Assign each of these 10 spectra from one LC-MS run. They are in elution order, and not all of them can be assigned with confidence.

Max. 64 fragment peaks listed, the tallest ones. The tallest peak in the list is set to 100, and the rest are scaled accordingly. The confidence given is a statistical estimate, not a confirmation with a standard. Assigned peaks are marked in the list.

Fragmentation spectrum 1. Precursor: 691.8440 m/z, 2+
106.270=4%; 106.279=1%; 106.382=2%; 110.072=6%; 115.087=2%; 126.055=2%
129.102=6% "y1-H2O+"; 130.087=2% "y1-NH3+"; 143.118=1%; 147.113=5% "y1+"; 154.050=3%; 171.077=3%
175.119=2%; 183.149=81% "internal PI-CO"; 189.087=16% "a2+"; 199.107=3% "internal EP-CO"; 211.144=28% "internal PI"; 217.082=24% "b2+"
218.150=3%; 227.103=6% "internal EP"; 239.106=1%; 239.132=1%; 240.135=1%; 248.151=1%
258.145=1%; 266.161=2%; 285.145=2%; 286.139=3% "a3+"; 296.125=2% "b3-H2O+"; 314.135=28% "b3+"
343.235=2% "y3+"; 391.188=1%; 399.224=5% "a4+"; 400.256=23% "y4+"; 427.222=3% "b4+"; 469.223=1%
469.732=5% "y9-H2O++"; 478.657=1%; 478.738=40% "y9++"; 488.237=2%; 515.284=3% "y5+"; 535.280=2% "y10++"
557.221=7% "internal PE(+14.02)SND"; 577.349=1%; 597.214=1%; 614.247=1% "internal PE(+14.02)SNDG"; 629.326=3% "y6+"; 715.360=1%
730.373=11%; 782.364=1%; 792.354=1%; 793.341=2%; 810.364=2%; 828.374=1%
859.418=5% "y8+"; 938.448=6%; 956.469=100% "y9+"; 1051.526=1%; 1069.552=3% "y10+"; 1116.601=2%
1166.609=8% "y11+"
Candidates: {"SEPIPE(+14.02)SNDGPVK": "very weak", "SEPIPESND(+14.02)GPVK": "very weak"}
The site of the modification is ambiguous.
Neutral mass: 1381.673 Da

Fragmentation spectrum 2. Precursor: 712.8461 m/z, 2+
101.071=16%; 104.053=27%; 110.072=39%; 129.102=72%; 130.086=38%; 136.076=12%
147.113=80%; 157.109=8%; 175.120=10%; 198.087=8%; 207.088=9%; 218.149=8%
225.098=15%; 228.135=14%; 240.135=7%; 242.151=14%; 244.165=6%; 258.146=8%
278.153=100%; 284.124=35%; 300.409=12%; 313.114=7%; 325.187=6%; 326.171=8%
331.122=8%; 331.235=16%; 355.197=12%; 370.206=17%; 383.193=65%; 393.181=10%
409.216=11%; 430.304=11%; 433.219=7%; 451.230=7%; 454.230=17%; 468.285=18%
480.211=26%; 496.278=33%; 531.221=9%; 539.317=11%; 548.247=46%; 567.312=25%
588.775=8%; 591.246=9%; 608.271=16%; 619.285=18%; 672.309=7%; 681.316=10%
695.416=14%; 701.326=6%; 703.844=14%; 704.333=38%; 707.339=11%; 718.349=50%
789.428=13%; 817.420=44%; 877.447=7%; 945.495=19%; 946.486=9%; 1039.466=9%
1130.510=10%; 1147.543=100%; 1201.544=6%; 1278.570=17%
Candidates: no peptide assigned
Neutral mass: 1423.678 Da

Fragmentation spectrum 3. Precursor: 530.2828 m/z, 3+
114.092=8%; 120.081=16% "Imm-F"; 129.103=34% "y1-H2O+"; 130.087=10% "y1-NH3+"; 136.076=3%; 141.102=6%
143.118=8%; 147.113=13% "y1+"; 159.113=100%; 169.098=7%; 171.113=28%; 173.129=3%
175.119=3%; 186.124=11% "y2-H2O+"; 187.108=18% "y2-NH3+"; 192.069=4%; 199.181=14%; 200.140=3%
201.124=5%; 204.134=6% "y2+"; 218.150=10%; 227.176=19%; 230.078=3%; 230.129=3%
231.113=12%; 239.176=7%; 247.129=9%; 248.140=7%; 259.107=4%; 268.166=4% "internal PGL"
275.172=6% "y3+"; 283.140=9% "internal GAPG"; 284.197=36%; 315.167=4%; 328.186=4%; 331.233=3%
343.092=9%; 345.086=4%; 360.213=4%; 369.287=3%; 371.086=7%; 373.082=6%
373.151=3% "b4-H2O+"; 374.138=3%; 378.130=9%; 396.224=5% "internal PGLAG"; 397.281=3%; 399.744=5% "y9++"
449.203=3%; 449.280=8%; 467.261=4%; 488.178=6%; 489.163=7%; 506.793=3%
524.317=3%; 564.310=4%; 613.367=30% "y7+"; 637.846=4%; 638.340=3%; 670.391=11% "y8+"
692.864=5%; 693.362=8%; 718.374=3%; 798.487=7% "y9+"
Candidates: {"GEFGADGRKGAPGLAGK at M+1": "moderate"}
Neutral mass: 1587.827 Da (M+1 peak)

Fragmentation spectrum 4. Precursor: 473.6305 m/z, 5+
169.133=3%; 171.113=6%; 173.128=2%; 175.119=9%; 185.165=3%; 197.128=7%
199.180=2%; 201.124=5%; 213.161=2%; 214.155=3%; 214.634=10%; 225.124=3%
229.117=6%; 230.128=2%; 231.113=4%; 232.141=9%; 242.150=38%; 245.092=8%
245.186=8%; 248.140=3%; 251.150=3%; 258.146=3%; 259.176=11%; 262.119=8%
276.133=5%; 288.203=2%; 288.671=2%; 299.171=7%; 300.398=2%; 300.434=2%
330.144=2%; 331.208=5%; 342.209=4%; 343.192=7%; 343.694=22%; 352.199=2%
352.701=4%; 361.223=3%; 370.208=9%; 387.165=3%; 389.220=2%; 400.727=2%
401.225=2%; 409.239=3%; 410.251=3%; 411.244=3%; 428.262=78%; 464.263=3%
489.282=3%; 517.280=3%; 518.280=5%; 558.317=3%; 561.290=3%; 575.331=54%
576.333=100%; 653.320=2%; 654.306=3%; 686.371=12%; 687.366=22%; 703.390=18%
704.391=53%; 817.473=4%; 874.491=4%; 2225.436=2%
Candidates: unidentified
Neutral mass: 2363.116 Da

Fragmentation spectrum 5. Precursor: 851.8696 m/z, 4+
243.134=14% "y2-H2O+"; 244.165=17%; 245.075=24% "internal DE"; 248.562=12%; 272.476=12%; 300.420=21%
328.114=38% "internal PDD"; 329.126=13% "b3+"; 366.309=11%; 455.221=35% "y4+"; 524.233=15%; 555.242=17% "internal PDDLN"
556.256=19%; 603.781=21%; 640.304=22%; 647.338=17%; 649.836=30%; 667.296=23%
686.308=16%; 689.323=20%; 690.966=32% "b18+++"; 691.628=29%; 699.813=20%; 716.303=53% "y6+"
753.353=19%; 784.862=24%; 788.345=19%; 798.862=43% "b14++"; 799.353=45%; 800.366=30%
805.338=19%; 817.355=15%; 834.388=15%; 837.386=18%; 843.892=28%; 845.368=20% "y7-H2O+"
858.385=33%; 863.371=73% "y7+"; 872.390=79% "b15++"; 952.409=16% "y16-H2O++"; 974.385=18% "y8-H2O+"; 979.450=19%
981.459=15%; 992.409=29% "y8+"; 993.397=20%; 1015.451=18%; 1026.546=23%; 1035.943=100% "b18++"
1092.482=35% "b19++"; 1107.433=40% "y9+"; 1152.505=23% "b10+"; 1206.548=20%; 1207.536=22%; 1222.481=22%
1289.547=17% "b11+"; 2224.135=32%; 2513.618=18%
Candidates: {"APC(+57.02)VEHFSSHHHGLFPDDLNDEFC(+57.02)THGLE": "strong"}
Bond coverage: 12 of 28
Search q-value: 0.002
Neutral mass: 3403.449 Da

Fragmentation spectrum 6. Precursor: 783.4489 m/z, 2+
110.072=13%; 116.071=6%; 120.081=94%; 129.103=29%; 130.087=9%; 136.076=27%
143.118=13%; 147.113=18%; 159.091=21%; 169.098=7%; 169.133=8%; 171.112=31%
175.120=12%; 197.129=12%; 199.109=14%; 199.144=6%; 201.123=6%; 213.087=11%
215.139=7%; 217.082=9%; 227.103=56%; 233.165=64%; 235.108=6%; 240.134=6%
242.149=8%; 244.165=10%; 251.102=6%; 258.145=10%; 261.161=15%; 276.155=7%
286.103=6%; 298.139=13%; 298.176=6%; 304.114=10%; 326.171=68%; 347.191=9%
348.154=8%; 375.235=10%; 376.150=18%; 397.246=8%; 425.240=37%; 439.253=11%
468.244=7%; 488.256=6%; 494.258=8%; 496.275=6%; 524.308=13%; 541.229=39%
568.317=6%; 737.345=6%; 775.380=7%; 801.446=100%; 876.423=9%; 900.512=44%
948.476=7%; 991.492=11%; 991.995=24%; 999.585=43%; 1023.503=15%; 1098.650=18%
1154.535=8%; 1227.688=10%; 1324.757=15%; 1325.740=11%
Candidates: no reliable match
Neutral mass: 1564.883 Da

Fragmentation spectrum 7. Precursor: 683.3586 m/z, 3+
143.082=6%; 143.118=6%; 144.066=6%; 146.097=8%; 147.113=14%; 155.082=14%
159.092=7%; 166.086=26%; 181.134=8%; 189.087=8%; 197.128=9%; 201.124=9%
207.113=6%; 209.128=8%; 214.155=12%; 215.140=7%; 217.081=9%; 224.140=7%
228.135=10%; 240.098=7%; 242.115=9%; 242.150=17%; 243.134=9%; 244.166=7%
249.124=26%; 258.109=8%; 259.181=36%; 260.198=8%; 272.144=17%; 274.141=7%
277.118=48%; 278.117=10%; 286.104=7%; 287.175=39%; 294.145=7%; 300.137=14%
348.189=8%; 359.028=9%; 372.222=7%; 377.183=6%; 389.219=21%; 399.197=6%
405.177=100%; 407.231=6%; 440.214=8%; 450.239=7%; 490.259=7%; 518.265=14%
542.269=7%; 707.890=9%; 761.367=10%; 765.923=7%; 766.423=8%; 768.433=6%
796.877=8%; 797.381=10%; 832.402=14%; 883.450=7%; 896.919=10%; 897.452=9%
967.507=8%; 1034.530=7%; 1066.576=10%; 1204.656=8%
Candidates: not identified
Neutral mass: 2047.054 Da

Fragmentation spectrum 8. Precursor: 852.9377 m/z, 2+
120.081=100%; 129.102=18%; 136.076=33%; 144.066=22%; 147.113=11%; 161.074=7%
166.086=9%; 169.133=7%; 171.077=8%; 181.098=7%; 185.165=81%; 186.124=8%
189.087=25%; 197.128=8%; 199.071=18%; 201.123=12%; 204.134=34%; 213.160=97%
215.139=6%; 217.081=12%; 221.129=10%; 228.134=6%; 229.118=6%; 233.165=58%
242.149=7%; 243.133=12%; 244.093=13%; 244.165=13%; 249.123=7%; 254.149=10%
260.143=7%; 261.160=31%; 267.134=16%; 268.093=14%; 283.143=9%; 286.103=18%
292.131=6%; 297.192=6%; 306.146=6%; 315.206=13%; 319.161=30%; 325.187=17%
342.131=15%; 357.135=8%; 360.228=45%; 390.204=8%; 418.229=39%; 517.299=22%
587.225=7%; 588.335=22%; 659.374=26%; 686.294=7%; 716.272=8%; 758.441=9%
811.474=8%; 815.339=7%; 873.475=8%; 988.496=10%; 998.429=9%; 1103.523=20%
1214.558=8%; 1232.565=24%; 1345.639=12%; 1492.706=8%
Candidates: unknown
Neutral mass: 1703.861 Da

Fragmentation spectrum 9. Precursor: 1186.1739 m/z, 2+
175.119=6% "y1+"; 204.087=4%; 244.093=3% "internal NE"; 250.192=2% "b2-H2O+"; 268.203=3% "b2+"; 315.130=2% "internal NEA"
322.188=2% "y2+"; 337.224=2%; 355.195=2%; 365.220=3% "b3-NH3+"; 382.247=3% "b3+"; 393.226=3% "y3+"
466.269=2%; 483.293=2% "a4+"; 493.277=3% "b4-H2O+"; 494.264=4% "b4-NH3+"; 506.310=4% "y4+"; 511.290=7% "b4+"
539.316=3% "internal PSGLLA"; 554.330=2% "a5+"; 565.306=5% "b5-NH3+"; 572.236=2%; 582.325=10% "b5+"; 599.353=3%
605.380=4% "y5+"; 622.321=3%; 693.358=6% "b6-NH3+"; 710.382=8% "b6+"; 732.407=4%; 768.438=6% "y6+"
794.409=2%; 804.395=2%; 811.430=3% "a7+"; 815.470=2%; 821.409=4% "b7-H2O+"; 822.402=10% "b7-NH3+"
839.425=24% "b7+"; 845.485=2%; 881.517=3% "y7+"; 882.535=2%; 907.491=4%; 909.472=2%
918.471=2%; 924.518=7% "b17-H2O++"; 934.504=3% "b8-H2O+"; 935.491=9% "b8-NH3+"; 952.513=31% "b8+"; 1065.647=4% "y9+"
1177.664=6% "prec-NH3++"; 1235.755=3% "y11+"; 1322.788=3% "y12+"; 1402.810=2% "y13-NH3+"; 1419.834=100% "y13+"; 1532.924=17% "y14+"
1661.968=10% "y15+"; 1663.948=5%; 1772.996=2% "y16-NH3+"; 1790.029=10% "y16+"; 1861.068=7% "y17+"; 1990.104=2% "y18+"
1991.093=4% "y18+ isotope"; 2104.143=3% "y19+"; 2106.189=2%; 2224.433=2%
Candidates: {"(+26.02)-KLNEAQEIPSGLLALYVLAFR": "strong"}
Bond coverage: 17 of 20
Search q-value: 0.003
Neutral mass: 2370.333 Da

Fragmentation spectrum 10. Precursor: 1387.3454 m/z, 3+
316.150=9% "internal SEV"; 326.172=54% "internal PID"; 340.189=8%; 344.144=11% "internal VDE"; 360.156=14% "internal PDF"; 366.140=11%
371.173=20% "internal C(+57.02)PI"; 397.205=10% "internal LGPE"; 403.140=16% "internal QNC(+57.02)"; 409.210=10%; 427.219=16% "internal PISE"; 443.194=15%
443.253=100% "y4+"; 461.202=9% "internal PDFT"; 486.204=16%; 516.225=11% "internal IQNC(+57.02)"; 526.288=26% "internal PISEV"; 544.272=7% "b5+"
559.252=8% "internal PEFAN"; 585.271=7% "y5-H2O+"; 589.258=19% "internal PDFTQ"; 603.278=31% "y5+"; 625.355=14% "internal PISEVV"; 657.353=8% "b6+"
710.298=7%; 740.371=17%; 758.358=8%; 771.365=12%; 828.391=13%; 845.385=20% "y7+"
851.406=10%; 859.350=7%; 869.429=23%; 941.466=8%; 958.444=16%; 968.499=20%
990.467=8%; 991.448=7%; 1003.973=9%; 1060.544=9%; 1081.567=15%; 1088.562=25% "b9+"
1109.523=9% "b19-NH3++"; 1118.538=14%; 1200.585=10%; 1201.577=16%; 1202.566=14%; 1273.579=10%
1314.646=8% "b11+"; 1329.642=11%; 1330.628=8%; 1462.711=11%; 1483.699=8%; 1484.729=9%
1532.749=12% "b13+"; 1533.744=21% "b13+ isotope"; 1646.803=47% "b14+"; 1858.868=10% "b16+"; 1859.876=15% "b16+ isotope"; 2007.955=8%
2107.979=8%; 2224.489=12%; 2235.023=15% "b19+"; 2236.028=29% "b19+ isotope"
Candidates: {"FLGPEIFFHPEFANPDFTQPISEVVDEVIQNC(+57.02)PIDV": "strong"}
Bond coverage: 11 of 35
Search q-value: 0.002
Neutral mass: 4159.014 Da

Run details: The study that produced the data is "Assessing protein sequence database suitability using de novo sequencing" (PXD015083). The study evaluates automated de novo peptide sequencing as a way to judge whether tandem mass spectra contain peptide spectra and whether a protein sequence database suits a sample from unsequenced species or mixed communities. Various samples were analysed, including human cells, nematodes, insects, cave bear bone, fish hydrogel and glacial silt; this run is the ampullae of Lorenzini hydrogel from a little skate. Hydrogel squeezed from ampullae of Lorenzini, diluted in PPS surfactant/Tris, reduced (TCEP), alkylated (iodoacetamide), trypsin digested overnight, acidified, MCX solid phase extraction; label-free data-dependent LC-MS/MS on Orbitrap. The sample: organism: Leucoraja erinacea (little skate); material: ampullae of Lorenzini hydrogel; extract: tryptic digest, MCX solid phase extraction. The proteins had been digested by trypsin. Fragmentation used: HCD.